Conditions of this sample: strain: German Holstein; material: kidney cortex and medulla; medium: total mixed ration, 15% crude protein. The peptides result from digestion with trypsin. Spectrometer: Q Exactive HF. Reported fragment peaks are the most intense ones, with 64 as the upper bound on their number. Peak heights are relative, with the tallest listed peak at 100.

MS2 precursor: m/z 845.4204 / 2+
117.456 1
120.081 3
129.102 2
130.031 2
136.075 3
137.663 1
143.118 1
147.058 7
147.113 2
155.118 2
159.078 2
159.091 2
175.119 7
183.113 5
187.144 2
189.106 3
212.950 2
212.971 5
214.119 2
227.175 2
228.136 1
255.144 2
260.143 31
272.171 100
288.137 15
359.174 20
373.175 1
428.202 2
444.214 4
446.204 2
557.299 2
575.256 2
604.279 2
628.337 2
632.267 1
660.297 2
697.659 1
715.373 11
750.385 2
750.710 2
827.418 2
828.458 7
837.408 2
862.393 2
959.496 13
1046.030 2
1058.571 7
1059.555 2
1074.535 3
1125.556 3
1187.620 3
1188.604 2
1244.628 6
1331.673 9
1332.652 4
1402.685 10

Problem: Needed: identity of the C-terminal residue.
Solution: Arginine, symbol R.

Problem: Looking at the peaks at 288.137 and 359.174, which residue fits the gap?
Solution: gap=71.037; residue=alanine (A); residue mass=71.037

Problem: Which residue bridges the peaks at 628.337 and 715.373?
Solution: Peak-to-peak difference 87.036; matches serine (S), residue mass 87.032.

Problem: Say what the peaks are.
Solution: y1 (175.119) | y2 (272.171) | y4 (444.214) | y5 (557.299) | y6 (628.337) | y7 (715.373) | y8 (828.458) | y9 (959.496) | y10 (1058.571) | y11 (1187.620) | y12 (1244.628) | y13 (1331.673) | y14 (1402.685) | b2 (288.137) | b3 (359.174) | b4 (446.204) | b6 (632.267) | b8 (862.393) | y2-NH3 (255.144) | b4-H2O (428.202) | a1 (147.058) | a2 (260.143) | a6 (604.279) | internal AS (159.078)

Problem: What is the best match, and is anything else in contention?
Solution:
- C[+71.0371]LASGEVMISALGDPR [0.99]